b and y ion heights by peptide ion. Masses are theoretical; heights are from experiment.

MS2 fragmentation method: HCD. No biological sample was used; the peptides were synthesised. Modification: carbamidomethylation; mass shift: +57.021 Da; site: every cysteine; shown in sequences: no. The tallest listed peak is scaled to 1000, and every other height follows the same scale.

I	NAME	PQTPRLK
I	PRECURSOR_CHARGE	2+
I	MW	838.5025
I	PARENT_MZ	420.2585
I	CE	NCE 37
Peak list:
147.113  370 y1;
226.119  530 b2;
513.351  790 y4;
614.398  1000 y5;
742.457  780 y6
$$$$

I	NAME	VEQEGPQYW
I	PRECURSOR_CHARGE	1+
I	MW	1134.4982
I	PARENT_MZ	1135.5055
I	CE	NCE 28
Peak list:
205.097  70 y1;
229.118  50 b2;
357.177  120 b3;
368.160  180 y2;
486.219  130 b4;
496.219  40 y3;
543.241  170 b5;
593.272  1000 y4;
640.294  70 b6;
650.293  600 y5;
768.352  320 b7;
779.336  130 y6;
907.394  150 y7;
931.416  440 b8;
1036.437  20 y8
$$$$

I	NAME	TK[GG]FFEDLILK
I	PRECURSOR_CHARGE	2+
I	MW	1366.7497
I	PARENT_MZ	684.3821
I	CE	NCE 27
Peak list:
147.113  100 y1;
260.197  160 y2;
344.193  380 b2;
373.281  40 y3;
486.365  80 y4;
491.261  170 b3;
498.245  10 b7++;
554.787  20 b8++;
601.392  50 y5;
633.858  130 y9++;
638.330  40 b4;
730.435  100 y6;
767.372  30 b5;
877.503  300 y7;
882.399  50 b6;
995.483  80 b7;
1024.571  1000 y8;
1108.567  130 b8;
1221.651  70 b9
$$$$

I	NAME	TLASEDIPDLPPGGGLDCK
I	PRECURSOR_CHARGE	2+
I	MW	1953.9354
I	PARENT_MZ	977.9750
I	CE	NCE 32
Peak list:
215.139  140 b2;
286.176  100 b3;
307.143  40 y2;
373.208  30 b4;
422.170  20 y3;
592.276  40 y5;
617.278  170 b6;
649.297  50 y6;
706.319  80 y7;
730.362  40 b7;
803.372  190 y8;
900.424  1000 y9;
942.441  50 b9;
1013.508  200 y10;
1128.535  20 y11;
1225.588  700 y12;
1453.699  20 y14
$$$$

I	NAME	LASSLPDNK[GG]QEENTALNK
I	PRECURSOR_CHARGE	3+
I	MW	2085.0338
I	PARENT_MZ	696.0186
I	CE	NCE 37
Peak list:
131.081  20 y2++;
147.113  220 y1;
185.128  1000 b2;
261.156  890 y2;
272.160  140 b3;
359.193  110 b4;
374.240  430 y3;
445.277  330 y4;
472.277  30 b5;
546.325  200 y5;
644.828  70 y10++;
660.367  250 y6;
701.850  40 y11++;
759.363  30 y12++;
770.866  20 b13++;
789.410  250 y7;
807.890  510 y13++;
864.432  30 y14++;
918.453  340 y8;
1046.511  270 y9;
1288.649  70 y10;
1402.692  50 y11;
1517.719  40 y12;
1614.772  100 y13
$$$$